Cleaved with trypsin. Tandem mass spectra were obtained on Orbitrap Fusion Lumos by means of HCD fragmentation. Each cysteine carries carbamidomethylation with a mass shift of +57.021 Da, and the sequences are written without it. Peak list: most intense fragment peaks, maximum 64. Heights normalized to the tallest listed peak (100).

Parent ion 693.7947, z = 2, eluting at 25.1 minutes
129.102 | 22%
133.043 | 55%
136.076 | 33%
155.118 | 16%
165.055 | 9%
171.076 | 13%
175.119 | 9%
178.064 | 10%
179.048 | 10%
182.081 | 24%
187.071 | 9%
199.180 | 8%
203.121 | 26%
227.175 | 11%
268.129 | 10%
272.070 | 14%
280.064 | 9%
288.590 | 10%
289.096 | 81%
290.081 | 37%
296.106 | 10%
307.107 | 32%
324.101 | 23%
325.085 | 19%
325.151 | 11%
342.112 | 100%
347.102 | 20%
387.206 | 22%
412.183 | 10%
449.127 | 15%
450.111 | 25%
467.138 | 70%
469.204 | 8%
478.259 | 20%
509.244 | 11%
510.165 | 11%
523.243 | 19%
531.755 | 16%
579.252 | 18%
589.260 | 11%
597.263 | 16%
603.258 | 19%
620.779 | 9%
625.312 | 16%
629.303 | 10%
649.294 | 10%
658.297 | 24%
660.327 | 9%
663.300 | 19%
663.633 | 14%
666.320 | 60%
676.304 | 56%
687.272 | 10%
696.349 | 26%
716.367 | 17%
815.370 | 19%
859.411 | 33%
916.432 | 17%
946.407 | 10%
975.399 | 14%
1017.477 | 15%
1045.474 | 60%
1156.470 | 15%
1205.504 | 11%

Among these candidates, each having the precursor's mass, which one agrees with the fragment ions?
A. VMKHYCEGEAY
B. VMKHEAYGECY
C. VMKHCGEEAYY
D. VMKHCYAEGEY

B, that is, VMKHEAYGECY. The counts of b and y ions that match are 4 for A, 11 for B, 4 for C and 4 for D.

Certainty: very high
Ion assignments:
immonium C(cam) 133.04
immonium Y 136.08
y(1) 182.08
a(2) 203.12
y(2)-H2O 324.10
y(2) 342.11
int(GEC) 347.10
b(4)-H2O 478.26
y(4)-H2O 510.17
b(9)++ 523.24
b(10)++ 603.26
b(5) 625.31
b(6) 696.35
b(7) 859.41
b(8) 916.43
a(9) 1017.48
b(9) 1045.47
y(9) 1156.47
b(10) 1205.50